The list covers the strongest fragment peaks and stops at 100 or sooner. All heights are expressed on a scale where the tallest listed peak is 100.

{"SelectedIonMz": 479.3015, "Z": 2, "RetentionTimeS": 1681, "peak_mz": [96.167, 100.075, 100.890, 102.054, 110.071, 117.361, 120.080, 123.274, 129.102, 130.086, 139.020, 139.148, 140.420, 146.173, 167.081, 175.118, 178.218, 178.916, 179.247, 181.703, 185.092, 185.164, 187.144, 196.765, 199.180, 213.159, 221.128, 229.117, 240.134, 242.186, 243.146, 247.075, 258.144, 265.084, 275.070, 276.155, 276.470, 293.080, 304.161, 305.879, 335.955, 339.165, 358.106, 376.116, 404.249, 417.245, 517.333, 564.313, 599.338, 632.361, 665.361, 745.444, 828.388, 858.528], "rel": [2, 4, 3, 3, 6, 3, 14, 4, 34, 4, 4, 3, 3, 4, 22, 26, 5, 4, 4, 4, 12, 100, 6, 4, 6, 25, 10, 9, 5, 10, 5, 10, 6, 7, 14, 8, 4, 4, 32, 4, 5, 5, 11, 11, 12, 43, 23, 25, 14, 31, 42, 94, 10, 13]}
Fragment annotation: 102.054 -> imm(E), 129.102 -> y1-H2O, 130.086 -> y1-NH3, 185.164 -> a2, 213.159 -> b2, 229.117 -> internal LD, 242.186 -> internal LK, 258.144 -> y2-H2O, 276.155 -> y2, 404.249 -> y3, 517.333 -> y4, 632.361 -> y5, 745.444 -> y6, 858.528 -> y7
Proposed sequence: VILDLKEK
Certainty: 99%
Other candidates: none in contention
Mods: none
Theoretical neutral mass: 956.5906 Da
Error: -2.3 ppm
Source protein: Holliday junction branch migration complex subunit RuvA (ruvA, Q5I6C8)
Protein positions: 123-130
Taxon: Flavobacterium johnsoniae
Observed mass: 956.588 Da
Residues the ladder does not order: E7-K8

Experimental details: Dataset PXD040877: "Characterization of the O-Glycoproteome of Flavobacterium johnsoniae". Organism(s): Flavobacterium johnsoniae UW101. Sample conditions: strain: UW101; extract: SDS-PAGE gel bands, trypsin digest. The protease used was trypsin. Instrument = Orbitrap Fusion Lumos.